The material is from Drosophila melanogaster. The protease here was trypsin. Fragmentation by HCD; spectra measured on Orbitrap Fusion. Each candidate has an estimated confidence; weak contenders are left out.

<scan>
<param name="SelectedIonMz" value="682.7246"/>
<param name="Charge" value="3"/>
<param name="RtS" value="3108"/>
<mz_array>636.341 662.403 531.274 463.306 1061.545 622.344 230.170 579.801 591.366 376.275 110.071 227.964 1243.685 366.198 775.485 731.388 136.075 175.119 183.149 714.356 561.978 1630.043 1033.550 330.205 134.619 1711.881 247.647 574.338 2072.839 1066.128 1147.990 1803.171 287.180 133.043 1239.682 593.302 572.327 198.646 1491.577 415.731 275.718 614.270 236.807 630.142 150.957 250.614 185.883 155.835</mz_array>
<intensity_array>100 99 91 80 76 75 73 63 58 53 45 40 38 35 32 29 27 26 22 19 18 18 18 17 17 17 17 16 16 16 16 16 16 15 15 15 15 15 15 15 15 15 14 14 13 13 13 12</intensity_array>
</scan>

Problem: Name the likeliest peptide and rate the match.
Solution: (+229.16)-RTEDVSSGPLLAQSK(+229.16)
Certainty: confident

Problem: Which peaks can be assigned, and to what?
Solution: y1+ (376.275) | y2+ (463.306) | y3+ (591.366) | y4+ (662.403) | y5+ (775.485) | b4+ (731.388) | b4++ (366.198) | b5++ (415.731) | b8+ (1061.545) | b8++ (531.274) | b9++ (579.801) | b10++ (636.341) | y3-NH3+ (574.338) | y3-H2O++ (287.180) | b4-NH3+ (714.356) | a8+ (1033.550) | cleaved tag (230.170)

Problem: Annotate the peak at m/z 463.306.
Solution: The peak at m/z 463.306 is y2+: the last 2 residues (SK), charge 1+.

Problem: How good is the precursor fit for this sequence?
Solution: Against the calculated m/z of 682.7247, the error is -0.1 ppm.

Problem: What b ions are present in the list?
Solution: b4, b5, b8, b9 and b10.

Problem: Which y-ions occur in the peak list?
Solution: y1, y2, y3, y4 and y5.